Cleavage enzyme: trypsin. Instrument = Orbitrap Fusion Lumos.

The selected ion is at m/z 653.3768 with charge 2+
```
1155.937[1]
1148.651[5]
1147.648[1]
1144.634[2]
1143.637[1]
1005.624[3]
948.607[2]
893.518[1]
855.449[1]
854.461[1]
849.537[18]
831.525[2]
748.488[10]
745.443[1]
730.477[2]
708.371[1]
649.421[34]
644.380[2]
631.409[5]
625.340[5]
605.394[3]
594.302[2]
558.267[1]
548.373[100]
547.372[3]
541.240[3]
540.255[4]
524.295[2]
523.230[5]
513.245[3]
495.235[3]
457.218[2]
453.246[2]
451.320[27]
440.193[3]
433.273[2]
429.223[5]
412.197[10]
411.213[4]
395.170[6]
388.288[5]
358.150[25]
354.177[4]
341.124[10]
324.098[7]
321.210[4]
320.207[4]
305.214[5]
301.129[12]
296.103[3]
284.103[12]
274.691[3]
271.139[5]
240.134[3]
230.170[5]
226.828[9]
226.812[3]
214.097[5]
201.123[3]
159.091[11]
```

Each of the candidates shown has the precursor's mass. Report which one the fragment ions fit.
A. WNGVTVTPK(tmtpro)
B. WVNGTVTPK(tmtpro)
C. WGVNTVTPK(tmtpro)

The peptide is WNGVTVTPK(tmtpro) (A).

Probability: 0.99
Peaks accounted for:
mz,ion
159.091,immonium W
201.123,internal VT
271.139,internal NGV
284.103,b2-NH3
301.129,b2
305.214,intact tag
341.124,b3-NH3
358.150,b3
429.223,a4
440.193,b4-NH3
451.320,y1
457.218,b4
540.255,b5-H2O
541.240,b5-NH3
548.373,y2
558.267,b5
631.409,y3-H2O
649.421,y3
730.477,y4-H2O
748.488,y4
831.525,y5-H2O
849.537,y5
948.607,y6
1005.624,y7